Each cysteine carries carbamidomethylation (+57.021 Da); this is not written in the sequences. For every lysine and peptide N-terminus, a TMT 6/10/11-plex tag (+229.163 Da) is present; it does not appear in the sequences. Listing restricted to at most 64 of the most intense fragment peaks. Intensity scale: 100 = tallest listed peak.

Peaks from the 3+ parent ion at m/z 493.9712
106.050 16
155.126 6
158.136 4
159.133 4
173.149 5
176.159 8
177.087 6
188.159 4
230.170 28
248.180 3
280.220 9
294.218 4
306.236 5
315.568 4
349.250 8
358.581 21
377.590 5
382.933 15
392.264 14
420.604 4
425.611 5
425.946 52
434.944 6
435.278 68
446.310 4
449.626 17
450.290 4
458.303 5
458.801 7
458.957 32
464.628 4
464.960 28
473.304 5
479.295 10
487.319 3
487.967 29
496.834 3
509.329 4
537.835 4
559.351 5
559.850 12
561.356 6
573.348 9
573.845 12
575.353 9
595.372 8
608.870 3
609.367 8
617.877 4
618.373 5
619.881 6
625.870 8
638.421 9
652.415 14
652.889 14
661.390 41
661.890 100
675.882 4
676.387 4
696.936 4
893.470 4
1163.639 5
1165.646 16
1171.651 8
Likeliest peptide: KKETEAS
P(correct): 0.85
Alternatives: none
Calculated mass: 1478.8913 Da
Mass error: +0.3 ppm
Share of listed intensity explained: 13%
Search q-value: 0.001
Order not fixed by the main ion series: K2-E5
Peak labels: 106.050 -> y1, 177.087 -> y2, 230.170 -> intact tag, 294.218 -> b1 2+, 487.967 -> p-H2O 3+, 652.415 -> b5 2+, 893.470 -> y6

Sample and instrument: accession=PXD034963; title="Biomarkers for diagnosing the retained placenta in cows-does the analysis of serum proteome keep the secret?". The analysed material came from Bos taurus. Recorded for this sample: material: serum; time: 12-24 h after calving; mixed groups: retained placenta and physiologic puerperium samples plus pooled internal standard. Proteins were digested with trypsin. Instrument: Q Exactive.